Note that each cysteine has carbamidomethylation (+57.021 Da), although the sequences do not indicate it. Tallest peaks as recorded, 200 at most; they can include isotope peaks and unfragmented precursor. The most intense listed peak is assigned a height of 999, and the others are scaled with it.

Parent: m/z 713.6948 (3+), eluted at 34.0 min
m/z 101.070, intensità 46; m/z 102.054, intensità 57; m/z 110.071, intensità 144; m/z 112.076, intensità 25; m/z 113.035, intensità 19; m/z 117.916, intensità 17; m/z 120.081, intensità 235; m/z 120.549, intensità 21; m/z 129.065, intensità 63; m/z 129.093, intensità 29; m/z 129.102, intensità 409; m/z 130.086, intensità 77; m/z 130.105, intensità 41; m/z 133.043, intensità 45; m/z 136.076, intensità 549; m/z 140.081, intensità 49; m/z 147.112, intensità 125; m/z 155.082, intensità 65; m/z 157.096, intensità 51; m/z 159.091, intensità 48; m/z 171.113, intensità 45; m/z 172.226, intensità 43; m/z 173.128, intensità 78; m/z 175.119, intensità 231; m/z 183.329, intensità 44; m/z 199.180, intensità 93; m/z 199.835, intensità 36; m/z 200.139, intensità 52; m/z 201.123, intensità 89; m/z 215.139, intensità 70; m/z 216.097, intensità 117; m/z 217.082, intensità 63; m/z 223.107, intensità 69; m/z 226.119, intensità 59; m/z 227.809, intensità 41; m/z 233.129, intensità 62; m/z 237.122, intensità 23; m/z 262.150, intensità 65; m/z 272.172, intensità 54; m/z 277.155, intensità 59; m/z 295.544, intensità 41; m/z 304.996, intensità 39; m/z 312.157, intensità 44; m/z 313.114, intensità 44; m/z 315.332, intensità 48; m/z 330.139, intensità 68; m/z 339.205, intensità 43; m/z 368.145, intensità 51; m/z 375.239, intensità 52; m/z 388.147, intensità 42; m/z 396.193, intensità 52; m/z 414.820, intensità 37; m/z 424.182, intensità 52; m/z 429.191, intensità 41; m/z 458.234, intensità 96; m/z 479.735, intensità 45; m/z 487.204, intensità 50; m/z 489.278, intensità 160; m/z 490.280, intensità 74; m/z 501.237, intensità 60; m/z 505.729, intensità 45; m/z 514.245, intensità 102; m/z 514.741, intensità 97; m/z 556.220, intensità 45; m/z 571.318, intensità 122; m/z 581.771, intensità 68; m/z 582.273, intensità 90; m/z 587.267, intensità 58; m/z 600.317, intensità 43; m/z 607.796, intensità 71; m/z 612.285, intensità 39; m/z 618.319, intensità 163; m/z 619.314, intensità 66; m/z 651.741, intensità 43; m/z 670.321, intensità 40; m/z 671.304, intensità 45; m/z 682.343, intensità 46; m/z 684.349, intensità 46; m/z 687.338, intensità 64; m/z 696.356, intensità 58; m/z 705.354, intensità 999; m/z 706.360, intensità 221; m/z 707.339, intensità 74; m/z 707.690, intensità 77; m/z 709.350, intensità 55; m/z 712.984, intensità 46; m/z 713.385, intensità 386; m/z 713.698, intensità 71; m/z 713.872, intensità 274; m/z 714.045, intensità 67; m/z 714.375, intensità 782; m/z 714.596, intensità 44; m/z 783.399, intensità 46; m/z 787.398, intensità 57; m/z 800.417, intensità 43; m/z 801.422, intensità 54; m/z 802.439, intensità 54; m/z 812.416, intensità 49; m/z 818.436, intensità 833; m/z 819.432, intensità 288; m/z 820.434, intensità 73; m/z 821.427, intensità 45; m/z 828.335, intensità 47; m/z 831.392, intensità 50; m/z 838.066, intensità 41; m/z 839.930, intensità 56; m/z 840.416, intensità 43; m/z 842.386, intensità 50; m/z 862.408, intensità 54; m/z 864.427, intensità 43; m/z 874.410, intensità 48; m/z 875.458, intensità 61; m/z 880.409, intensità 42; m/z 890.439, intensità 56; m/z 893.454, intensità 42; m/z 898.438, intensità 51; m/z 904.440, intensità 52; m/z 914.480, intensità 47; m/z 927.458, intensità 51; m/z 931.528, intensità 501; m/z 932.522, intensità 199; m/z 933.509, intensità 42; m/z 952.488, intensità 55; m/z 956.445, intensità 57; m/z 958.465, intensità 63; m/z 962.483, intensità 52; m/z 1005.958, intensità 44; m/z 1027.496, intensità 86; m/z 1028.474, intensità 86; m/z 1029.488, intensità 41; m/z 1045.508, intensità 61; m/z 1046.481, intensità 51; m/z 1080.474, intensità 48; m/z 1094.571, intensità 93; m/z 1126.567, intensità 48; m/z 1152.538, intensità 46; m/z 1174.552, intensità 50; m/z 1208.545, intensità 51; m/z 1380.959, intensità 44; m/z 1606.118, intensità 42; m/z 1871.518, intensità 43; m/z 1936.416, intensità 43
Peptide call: TNNKISEGNSYLLSENLSR (99%)
Modifications: none | Calculated mass: 2138.0604 Da | Precursor mass error: +1.0 ppm | Share of listed intensity explained: 44% | Backbone bonds with an ion: 15 of 18 | Neutral mass: 2138.063 Da
Interpreted peaks: immonium E (102.05) | immonium Y (136.08) | internal IS-CO (173.13) | y1 (175.12) | internal IS (201.12) | b2 (216.10) | internal SE (217.08) | y2 (262.15) | b5-H2O²⁺ (277.16) | b3-NH3 (313.11) | b3 (330.14) | y3 (375.24) | internal SEGN (388.15) | b4 (458.23) | b9²⁺ (479.74) | y4 (489.28) | y4 13C (490.28) | b10-H2O²⁺ (514.25) | b5 (571.32) | y5-H2O (600.32) | y5 (618.32) | y6-H2O (687.34) | y6 (705.35) | y6 13C (706.36) | parent-H2O³⁺ (707.69) | b13-NH3²⁺ (709.35) | parent³⁺ (713.70) | b7 (787.40) | y7-H2O (800.42) | y7-NH3 (801.42) | y7 (818.44) | b16-NH3²⁺ (874.41) | y8-NH3 (914.48) | y8 (931.53) | b9 (958.47) | y17²⁺ (962.48) | b10-H2O (1027.50) | b10-NH3 (1028.47) | b10 (1045.51) | y9 (1094.57) | b11 (1208.55)

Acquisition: Conditions of this sample: run type: standard. Fragmentation | HCD. These are synthetic peptides, not a digest.